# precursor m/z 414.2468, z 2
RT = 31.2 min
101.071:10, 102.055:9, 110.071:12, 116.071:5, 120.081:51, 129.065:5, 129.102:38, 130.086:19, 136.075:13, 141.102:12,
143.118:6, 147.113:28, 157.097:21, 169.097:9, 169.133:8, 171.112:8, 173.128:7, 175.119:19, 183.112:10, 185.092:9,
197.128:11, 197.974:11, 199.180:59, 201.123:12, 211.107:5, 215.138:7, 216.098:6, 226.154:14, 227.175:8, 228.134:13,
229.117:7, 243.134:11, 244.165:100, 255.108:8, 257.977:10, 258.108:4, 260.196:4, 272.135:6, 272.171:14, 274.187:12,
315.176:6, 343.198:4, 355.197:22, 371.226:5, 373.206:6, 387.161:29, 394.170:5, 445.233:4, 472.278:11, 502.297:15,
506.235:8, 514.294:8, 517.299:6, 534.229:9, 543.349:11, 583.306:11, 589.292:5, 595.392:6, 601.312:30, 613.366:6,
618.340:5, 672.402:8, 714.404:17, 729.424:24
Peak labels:
147.113,y1
244.165,y2
373.206,y3
472.278,y4
601.312,y5
714.404,y6
227.175,b2
129.102,y1-H2O
130.086,y1-NH3
226.154,y2-H2O
355.197,y3-H2O
583.306,y5-H2O
199.180,a2
102.055,E immonium
Assignment: IIEVEPK (99%)
Modifications: none
Molecular formula: C38H66N8O12
Monoisotopic mass: 826.4800 Da
Error: -1.2 ppm
Explained intensity: 42%
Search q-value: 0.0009
Source protein: N-terminal amino-acid N(alpha)-acetyltransferase NatA (vnc, Q9VT75)
Residues: 132-138
Species: Drosophila melanogaster
Order not shown by the fragments: none

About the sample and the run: Material from Drosophila melanogaster was analysed. The proteins underwent trypsin digestion. MS instrument: Q Exactive | fragmentation: HCD.